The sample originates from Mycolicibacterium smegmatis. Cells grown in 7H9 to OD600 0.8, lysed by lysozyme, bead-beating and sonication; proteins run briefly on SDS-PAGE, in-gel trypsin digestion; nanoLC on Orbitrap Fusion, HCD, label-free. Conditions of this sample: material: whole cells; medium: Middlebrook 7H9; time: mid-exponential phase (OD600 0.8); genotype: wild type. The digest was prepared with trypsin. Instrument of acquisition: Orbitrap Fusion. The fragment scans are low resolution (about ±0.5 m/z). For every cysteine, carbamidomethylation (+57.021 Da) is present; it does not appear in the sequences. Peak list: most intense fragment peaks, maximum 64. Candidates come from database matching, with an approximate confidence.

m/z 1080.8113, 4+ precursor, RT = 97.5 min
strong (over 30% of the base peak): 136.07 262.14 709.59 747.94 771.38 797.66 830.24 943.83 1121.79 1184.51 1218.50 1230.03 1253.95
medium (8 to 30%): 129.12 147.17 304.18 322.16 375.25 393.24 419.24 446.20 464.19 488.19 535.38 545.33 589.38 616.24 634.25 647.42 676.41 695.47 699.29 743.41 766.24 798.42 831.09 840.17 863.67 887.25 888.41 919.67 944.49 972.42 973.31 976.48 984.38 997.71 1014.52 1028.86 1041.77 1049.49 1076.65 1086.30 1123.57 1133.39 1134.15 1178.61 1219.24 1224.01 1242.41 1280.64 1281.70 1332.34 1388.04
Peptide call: GTYAAVAHPAIVEHLQNLGINAIELMPVHHFANDSTLIDK
Posterior probability: 0.99
Close rivals: none
Mods: none; Theoretical neutral mass: 4319.2161 Da; Intensity explained: 57%; Bond coverage: 22 of 39; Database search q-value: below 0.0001; Protein match: Glycogen debranching enzyme GlgX (glgX, I7GFV2); Protein's organism: Mycolicibacterium smegmatis; Residues whose order the peaks leave open: G1-Y3, V6-A7, P9-E13, L15-Q16, G19-I20, N21-A22, I23-E24, L25-M26, P27-H30, A32-D34
Peak assignments: 129.12 (y(1)-H2O+); 136.07 (Imm-Y); 147.17 (y(1)+); 262.14 (y(2)+); 304.18 (b(3)-H2O+); 322.16 (b(3)+); 375.25 (y(3)+); 393.24 (b(4)+); 446.20 (b(5)-H2O+); 464.19 (b(5)+); 488.19 (y(4)+); 545.33 (b(6)-H2O+); 589.38 (y(5)+); 616.24 (b(7)-H2O+); 634.25 (b(7)+); 676.41 (y(6)+); 709.59 (b(14)++); 743.41 (a(8)+); 747.94 (b(22)+++); 771.38 (b(8)+); 797.66 (y(14)++); 830.24 (b(16)++); 887.25 (b(17)++); 919.67 (y(16)++); 943.83 (b(18)++); 976.48 (y(9)+); 1014.52 (y(27)+++); 1028.86 (b(20)++); 1123.57 (y(10)+); 1218.50 (y(22)++); 1230.03 (y(33)+++); 1242.41 (b(24)++); 1280.64 (b(13)+); 1281.70 (b(13)+ isotope)